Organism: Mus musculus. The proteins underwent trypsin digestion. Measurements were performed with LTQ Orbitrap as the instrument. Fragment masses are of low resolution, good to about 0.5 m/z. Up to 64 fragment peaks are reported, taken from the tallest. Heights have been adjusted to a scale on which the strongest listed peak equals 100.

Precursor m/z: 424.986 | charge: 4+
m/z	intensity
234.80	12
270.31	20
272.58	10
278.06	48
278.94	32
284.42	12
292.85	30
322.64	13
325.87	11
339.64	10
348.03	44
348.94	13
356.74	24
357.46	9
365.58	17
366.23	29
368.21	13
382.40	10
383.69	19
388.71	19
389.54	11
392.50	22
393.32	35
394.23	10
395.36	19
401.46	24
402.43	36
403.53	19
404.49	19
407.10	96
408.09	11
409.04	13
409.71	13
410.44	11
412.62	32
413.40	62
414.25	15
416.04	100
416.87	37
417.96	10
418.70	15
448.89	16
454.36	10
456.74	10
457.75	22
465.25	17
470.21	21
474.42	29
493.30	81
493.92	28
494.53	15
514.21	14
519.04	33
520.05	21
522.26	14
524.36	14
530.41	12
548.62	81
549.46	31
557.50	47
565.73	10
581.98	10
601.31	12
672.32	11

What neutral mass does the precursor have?
The m/z less the proton mass (1.00728), all multiplied by 4, is 1695.915 Da.

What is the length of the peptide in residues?
15 residues in total.

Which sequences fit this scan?
K(+6)HQALQAEIAGHEPR(+6), very strong, 99%

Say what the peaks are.
278.06 is y(2) | 392.50 is b(7)++ | 393.32 is y(7)++ | 407.10 is y(3) | 408.09 is y(3) isotope | 456.74 is b(8)++ | 457.75 is y(8)++ | 493.30 is y(9)++ | 557.50 is y(10)++ | 601.31 is y(5) | 672.32 is y(6)

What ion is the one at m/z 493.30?
Assignment for m/z 493.30: y(9)++, i.e. the last 9 residues (AEIAGHEPR), charge 2+.

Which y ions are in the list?
y2, y3, y5, y6, y7, y8, y9 and y10.